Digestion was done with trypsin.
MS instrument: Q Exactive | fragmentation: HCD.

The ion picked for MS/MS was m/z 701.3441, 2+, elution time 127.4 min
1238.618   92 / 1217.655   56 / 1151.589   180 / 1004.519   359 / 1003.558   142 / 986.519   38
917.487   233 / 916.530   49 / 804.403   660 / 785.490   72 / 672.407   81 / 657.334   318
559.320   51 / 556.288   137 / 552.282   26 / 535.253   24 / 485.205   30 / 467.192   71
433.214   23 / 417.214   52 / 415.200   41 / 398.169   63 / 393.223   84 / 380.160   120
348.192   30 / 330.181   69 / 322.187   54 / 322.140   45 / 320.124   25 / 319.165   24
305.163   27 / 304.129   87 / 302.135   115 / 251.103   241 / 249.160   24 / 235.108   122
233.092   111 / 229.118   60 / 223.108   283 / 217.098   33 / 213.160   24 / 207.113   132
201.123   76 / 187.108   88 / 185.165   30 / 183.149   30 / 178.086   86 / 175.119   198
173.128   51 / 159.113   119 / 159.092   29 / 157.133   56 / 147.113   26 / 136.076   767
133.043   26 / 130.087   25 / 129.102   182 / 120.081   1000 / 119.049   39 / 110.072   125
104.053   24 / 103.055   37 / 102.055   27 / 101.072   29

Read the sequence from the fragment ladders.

The precursor ion at m/z 701.3441 carries charge 2+, so its neutral mass is 1400.674 Da.

From the C-terminus, the y series, with water plus one proton (19.018) as its origin:
y1 175.119: +156.101 = R
y2 322.187: +147.068 = F
y3 393.223: +71.036 = A
y4 556.288: +163.065 = Y
y5 657.334: +101.046 = T
y6 804.403: +147.069 = F
y7 917.487: +113.084 = L/I
y8 1004.519: +87.032 = S
y9 1151.589: +147.070 = F
y10 1238.618: +87.029 = S
Beyond the last y ion, up to the whole peptide (MH+): 163.06 = Y

b-ion series, N-terminus onward, starting at 1.007 (a proton):
b2 251.103: +250.096 = a gap consistent with S + Y
b3 398.169: +147.066 = F
b4 485.205: +87.036 = S

The sequence assigned to this spectrum is YSFSLFTYAFR, and its computed mass is 1400.676 Da. Telling L from I takes more than these masses.

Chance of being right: 99%
Interpreted peaks:
m/z 120.081: imm. F
m/z 136.076: imm. Y
m/z 173.128: int. SL-CO
m/z 175.119: y1
m/z 201.123: int. SL
m/z 207.113: int. SF-CO
m/z 217.098: int. SF-H2O
m/z 223.108: a2
m/z 233.092: b2-H2O
m/z 235.108: int. SF
m/z 251.103: b2
m/z 304.129: int. SFS-H2O
m/z 305.163: y2-NH3
m/z 322.140: int. SFS
m/z 322.187: y2
m/z 330.181: int. FSL-H2O
m/z 348.192: int. FSL
m/z 380.160: b3-H2O
m/z 393.223: y3
m/z 398.169: b3
m/z 467.192: b4-H2O
m/z 485.205: b4
m/z 556.288: y4
m/z 657.334: y5
m/z 804.403: y6
m/z 917.487: y7
m/z 1004.519: y8
m/z 1151.589: y9
m/z 1238.618: y10